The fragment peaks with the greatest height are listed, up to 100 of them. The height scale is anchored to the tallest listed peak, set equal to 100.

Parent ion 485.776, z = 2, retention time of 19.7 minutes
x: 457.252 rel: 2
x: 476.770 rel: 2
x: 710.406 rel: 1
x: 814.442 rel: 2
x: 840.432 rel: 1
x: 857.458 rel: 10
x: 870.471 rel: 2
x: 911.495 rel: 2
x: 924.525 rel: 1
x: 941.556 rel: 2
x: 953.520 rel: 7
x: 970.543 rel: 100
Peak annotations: y7 814.442, b4 457.252, b6 710.406, p-H2O++ 476.770, p 970.543
Matches:
1. RTAQPREL | 90%
Mods: none | Formula: C40H71N15O13 | Theoretical neutral mass: 969.5356 Da | Intensity explained: 81% | Bonds covered: 3 of 7 | Protein match: Probable helicase with zinc finger domain (HELZ, P42694) | Residues: 1823-1830 | Precursor neutral mass: 969.537 Da

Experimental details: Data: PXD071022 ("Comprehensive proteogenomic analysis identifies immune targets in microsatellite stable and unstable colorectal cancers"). The sample derives from Homo sapiens. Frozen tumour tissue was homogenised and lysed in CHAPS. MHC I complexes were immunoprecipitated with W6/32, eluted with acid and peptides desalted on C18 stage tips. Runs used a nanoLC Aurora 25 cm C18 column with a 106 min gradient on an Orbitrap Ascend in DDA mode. Sample details: material: primary tumor tissue (colon); clinical group: colorectal adenocarcinoma; extract: HLA class I peptides (W6/32 immunoprecipitation). Note that the peptides were measured with no protease digestion. The experiment used Orbitrap Ascend as its mass spectrometer.